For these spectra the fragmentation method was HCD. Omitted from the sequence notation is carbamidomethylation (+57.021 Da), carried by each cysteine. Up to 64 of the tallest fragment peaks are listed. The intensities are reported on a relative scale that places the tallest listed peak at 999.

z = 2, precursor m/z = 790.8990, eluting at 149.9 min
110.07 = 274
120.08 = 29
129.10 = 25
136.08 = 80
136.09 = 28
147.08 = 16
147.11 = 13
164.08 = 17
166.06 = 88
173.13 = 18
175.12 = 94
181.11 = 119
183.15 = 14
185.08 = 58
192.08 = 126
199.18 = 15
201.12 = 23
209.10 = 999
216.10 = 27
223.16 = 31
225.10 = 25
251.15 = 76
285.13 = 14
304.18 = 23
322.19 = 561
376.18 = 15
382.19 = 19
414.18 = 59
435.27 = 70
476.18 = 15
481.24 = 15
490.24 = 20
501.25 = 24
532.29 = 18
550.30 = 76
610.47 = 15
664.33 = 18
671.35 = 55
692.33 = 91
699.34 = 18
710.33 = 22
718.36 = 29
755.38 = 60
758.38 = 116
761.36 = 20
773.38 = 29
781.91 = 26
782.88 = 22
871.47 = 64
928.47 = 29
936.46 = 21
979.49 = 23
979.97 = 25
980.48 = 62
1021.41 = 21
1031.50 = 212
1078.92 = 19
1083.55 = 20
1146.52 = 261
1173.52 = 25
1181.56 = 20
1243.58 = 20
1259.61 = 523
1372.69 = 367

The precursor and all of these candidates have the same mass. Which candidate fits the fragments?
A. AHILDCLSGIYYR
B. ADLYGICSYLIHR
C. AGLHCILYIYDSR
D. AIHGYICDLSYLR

Option: A; peptide: AHILDCLSGIYYR. How many b and y ions does each candidate match? 15 for A, 2 for B, 3 for C and 4 for D.

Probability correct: 99%
Peak labels:
* 175.12 = y1
* 501.25 = y3
* 671.35 = y5
* 758.38 = y6
* 871.47 = y7
* 1031.50 = y8
* 1146.52 = y9
* 1259.61 = y10
* 1372.69 = y11
* 755.38 = y12++
* 209.10 = b2
* 322.19 = b3
* 435.27 = b4
* 550.30 = b5
* 710.33 = b6
* 304.18 = b3-H2O
* 532.29 = b5-H2O
* 181.11 = a2
* 173.13 = int(LS-CO)
* 201.12 = int(LS)
* 223.16 = int(HI-CO)
* 251.15 = int(HI)
* 476.18 = int(DCLS)
* 110.07 = imm(H)
* 136.08 = imm(Y)